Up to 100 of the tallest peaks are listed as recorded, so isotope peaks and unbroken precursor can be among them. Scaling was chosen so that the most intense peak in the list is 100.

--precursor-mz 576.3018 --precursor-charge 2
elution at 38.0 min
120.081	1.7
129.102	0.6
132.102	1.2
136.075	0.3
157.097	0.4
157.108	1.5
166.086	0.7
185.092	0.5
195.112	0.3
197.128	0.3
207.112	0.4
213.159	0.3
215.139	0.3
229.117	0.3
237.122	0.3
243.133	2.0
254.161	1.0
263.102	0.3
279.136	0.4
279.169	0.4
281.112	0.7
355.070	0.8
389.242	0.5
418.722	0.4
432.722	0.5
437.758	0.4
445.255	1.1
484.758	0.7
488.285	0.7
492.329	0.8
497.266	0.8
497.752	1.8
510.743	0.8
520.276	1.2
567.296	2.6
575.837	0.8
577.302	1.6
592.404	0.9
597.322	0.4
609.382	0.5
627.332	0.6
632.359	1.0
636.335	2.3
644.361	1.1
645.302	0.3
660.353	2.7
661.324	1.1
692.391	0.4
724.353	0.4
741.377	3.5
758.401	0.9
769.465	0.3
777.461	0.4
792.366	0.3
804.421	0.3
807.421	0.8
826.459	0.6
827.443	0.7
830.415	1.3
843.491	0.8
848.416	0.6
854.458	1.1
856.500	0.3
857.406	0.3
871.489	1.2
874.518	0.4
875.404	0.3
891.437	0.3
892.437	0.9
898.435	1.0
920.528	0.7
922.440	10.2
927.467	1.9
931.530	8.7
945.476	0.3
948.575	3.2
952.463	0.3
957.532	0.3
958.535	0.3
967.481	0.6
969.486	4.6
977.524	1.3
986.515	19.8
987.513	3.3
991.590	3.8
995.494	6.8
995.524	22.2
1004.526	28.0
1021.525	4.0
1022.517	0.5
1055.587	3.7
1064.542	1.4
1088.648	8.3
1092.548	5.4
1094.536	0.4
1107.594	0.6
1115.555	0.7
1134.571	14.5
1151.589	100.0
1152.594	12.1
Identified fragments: 1151.59 [precursor+], 986.52 [b8+], 1152.59 [precursor+ isotope], 995.49 [y8+], 969.49 [b8-NH3+], 741.38 [b6-NH3+], 987.51 [b8+ isotope], 567.30 [precursor-H2O++], 120.08 [imm(F)], 871.49 [b7+], 854.46 [b7-NH3+], 644.36 [b5+], 254.16 [b2+], 898.44 [y7+], 758.40 [b6+], 843.49 [a7+], 166.09 [y1+], 484.76 [b8-H2O++], 281.11 [y2+], 627.33 [b5-NH3+], 263.10 [y2-H2O+]
Proposed sequence: RPSFRNLDF (0.99)
PTMs: none
Calculated monoisotopic mass: 1150.5883 Da
Precursor error: +0.6 ppm
Matched intensity: 51%
Backbone bonds with an ion: 6 of 8
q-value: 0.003
Protein: Nonsense-mediated mRNA decay factor SMG7 (SMG7, Q92540)
Position in protein: 428-436
Neutral mass: 1150.589 Da

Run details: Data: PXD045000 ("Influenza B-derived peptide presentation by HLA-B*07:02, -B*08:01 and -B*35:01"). Source species: Homo sapiens. The study identifies influenza B virus peptides presented by HLA-B*07:02, -B*08:01 and -B*35:01, using C1R B-lymphoblastoid cells transfected with each allele, infected with influenza B or left uninfected, and profiling HLA class I immunopeptidomes. This deposit holds the uninfected C1R.B*07:02 and C1R.B*35:01 samples, each split into 9 peptide fraction pools. Recorded for this sample: strain: C1R.B*07:02; material: B-lymphoblastoid cells; genotype: transfected with HLA-B*07:02; treatment: uninfected; extract: HLA class I peptides immunopurified with W6/32 antibody; fraction: pool 1. Keep in mind that nobody digested this sample with a protease before measuring it. The measurements were made on Q Exactive.